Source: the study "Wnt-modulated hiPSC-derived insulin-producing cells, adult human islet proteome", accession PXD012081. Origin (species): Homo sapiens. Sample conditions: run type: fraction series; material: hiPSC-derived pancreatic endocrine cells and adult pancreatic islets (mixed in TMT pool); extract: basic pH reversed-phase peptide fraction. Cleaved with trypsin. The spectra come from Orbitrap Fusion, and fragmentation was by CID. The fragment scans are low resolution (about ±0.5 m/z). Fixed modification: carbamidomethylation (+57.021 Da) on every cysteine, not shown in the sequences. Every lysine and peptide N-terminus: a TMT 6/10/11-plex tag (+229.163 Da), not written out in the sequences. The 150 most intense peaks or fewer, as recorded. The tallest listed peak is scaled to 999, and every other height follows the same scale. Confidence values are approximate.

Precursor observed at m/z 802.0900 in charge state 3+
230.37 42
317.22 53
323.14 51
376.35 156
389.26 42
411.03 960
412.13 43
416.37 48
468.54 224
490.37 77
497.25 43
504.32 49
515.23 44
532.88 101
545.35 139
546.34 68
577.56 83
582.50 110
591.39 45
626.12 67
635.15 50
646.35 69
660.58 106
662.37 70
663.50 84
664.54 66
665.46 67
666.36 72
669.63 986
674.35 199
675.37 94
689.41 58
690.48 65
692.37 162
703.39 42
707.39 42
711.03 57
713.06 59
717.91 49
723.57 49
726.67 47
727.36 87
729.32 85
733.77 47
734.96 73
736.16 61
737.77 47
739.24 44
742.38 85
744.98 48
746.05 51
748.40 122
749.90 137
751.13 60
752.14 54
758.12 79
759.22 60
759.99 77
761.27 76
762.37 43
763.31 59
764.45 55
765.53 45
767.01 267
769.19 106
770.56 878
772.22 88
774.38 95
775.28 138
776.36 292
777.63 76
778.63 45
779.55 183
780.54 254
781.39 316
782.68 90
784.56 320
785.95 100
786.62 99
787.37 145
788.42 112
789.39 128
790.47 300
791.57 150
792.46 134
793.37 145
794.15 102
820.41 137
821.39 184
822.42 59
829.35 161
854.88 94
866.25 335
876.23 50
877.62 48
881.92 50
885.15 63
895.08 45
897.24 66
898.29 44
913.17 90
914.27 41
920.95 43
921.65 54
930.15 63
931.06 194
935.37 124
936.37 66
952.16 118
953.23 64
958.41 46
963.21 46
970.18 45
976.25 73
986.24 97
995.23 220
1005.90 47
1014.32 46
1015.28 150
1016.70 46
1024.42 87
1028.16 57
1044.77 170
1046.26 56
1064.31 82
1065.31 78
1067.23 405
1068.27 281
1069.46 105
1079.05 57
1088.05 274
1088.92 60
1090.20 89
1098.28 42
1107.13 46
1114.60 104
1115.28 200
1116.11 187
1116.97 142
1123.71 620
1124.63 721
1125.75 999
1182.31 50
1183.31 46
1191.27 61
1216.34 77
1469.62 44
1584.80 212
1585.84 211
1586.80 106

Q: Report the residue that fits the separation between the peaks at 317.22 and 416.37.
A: The residue matching the gap of 99.15 is valine (V), residue mass 99.07.

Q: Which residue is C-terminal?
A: Lysine, symbol K.

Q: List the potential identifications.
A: SVEEFMDSSVEDSKK
Conf.: near certain

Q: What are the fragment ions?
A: 376.35 is y1, 820.41 is y3, 411.03 is y3^2, 468.54 is y4^2, 532.88 is y5^2, 582.50 is y6^2, 669.63 is y8^2, 727.36 is y9^2, 866.25 is y11^2, 995.23 is y13^2, 1044.77 is y14^2, 317.22 is b1, 416.37 is b2, 545.35 is b3, 674.35 is b4, 821.39 is b5, 1067.23 is b7, 1469.62 is b11, 1584.80 is b12, 1015.28 is b14^2, 546.34 is b3+i, 675.37 is b4+i, 822.42 is b5+i, 1068.27 is b7+i, 1585.84 is b12+i

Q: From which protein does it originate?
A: Intron Large complex component GCFC2 (GCFC2, P16383), residues 527 to 541.

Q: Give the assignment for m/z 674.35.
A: The peak at m/z 674.35 is assigned to b4, which represents the first 4 residues (SVEE), charge 1+.